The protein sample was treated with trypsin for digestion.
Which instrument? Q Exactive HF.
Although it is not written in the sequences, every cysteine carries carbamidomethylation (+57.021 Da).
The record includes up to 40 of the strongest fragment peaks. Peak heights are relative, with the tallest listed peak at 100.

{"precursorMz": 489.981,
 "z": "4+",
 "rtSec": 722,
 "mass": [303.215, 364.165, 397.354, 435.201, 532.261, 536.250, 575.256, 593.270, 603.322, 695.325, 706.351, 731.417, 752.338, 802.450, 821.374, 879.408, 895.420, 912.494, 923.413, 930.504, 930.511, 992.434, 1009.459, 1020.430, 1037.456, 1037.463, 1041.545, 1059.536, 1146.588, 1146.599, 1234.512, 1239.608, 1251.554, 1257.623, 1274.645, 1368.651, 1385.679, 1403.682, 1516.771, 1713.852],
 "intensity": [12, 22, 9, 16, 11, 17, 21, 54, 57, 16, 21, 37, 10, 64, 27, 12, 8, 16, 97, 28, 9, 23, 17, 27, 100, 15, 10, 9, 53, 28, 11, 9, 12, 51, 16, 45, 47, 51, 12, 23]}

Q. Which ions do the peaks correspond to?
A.
  364.165 y3
  435.201 y4
  532.261 b5
  536.250 y5
  575.256 y6-H2O
  593.270 y6
  695.325 b6
  706.351 y7
  752.338 b7
  821.374 y8
  895.420 a9
  923.413 b9
  1009.459 a10
  1020.430 b10-NH3
  1037.456 b10
  1234.512 b12-NH3
  1251.554 b12

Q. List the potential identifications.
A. TGVHHYGGNNVDLGTACGK 99%

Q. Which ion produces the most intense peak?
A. That's b10 at m/z 1037.456, in other words the first 10 residues (TGVHHYGGNN), charge 1+.

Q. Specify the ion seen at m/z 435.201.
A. Ion y4 is the peak at m/z 435.201: the last 4 residues (ACGK), charge 1+.

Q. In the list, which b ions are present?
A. b5, b6, b7, b9, b10 and b12.

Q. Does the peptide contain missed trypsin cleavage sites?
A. None.